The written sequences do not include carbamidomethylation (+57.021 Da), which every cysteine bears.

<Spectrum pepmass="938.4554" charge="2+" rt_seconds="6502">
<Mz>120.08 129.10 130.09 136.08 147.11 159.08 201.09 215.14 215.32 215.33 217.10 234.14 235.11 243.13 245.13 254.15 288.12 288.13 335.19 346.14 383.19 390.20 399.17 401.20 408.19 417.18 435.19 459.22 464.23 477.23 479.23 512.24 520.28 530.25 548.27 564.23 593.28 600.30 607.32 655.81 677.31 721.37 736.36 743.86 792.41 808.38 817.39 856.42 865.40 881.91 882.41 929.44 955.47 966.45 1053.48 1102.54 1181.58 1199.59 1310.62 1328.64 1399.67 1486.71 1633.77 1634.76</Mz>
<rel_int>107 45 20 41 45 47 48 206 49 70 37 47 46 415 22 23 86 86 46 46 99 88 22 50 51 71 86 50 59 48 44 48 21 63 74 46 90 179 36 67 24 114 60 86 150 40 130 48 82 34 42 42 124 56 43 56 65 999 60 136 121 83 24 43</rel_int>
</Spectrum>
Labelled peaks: nothing assigned
Candidate peptides: no reliable match
Measured neutral mass: 1874.896 Da

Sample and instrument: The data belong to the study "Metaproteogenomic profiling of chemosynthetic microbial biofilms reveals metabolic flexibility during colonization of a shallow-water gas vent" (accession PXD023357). Experimental condition: organism: microbial mat metagenome (Epsilon- and Gammaproteobacteria); material: filamentous microbial biofilm; setting: shallow-water marine gas vent, about 3 m depth; extract: total protein, Laemmli buffer and urea, in-gel trypsin digest; method: label-free nanoLC-MS/MS, C18, Q Exactive HF, data-dependent acquisition. Peptides were produced with trypsin as the protease.